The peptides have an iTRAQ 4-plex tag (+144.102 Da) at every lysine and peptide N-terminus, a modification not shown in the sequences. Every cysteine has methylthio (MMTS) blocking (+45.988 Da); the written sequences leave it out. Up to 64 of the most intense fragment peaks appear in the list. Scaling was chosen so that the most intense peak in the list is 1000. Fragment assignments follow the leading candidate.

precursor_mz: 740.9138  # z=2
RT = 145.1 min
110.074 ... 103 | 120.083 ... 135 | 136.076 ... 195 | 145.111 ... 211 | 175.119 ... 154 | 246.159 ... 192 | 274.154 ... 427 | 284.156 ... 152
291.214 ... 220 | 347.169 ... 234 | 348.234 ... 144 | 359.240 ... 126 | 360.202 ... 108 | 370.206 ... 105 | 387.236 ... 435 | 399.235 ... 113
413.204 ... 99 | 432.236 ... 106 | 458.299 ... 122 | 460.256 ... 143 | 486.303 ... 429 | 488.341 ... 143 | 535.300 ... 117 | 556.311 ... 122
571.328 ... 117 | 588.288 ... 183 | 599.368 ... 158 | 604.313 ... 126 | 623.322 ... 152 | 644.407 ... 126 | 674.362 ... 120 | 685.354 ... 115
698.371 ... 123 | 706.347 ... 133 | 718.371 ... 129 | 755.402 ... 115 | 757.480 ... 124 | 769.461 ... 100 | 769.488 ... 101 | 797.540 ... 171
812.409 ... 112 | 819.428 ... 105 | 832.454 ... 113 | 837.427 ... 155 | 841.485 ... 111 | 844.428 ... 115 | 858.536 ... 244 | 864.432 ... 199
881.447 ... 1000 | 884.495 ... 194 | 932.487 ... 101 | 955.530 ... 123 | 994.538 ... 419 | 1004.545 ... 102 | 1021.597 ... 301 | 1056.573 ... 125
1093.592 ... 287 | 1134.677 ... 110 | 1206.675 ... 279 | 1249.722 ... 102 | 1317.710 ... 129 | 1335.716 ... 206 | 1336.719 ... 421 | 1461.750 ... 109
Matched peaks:
136.076  Imm-Y
145.111  whole tag
175.119  y1+
246.159  y2+
347.169  b2+
460.256  b3+
623.322  b4+
644.407  y6+
706.347  b5-H2O+
757.480  y7+
819.428  b6-H2O+
858.536  y8+
1021.597  y9+
1134.677  y10+
1249.722  y11+
Proposed sequence: SDLYTLLLTAAR
Assignment confidence: near certain, 99%
Modifications: only the fixed ones | Chemical formula: C64[13C]3H113N16[15N]O20 | Error: -19.5 ppm | Bond coverage: 8 of 11 | Source protein: Phosphoribosylamine--glycine ligase (purD, A0A2W1KCP5)

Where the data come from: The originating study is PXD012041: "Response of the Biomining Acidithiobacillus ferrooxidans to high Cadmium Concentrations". The sample analysed here came from Acidithiobacillus ferrooxidans ATCC 53993. Recorded for this sample: strain: ATCC 53993; material: cells; itraq mix: control (114), adapted to 100 mM CdSO4 (115), 60 min shock in 75 mM CdSO4 (116). The proteins had been digested by trypsin. Recorded on TripleTOF 5600.